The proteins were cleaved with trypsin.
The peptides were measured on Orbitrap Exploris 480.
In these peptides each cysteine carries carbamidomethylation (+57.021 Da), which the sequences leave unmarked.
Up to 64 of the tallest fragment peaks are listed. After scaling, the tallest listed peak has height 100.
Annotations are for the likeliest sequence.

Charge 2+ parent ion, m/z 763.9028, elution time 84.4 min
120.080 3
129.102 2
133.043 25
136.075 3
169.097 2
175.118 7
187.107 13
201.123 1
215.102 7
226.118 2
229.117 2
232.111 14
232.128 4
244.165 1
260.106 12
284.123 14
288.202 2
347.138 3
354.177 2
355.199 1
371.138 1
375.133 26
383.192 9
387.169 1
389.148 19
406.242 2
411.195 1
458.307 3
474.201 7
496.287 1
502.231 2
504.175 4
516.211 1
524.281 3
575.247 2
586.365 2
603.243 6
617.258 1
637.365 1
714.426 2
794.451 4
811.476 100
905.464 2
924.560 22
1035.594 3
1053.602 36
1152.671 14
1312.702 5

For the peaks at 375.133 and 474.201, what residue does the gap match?
Measured gap 99.068 versus residue mass 99.068: a match to valine (V).

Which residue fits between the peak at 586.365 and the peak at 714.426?
Spacing 128.061 -> glutamine (Q), residue mass 128.059.

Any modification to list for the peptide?
Negative.

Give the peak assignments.
133.043: Imm-C(cam)
175.118: y1
187.107: a2
201.123: internal VE-28
215.102: b2
226.118: internal PQ
229.117: internal VE
232.111: internal VC-28
260.106: internal VC
288.202: y2
347.138: a3
354.177: internal PQQ
371.138: internal CVE-18
375.133: b3
389.148: internal CVE
406.242: y7^2+
411.195: internal PQQG
458.307: y4
474.201: b4
502.231: internal CVEI
524.281: internal PQQGI
575.247: a5
586.365: y5
603.243: b5
637.365: internal PQQGII
714.426: y6
794.451: y7-17
811.476: y7
924.560: y8
1035.594: y9-18
1053.602: y9
1152.671: y10
1312.702: y11

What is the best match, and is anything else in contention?
DVCVEIPQQGIIR
Match confidence: 0.99

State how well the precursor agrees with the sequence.
The error is -0.8 ppm relative to the theoretical m/z of 763.9034.

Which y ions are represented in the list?
y1, y2, y4, y5, y6, y7, y8, y9, y10 and y11.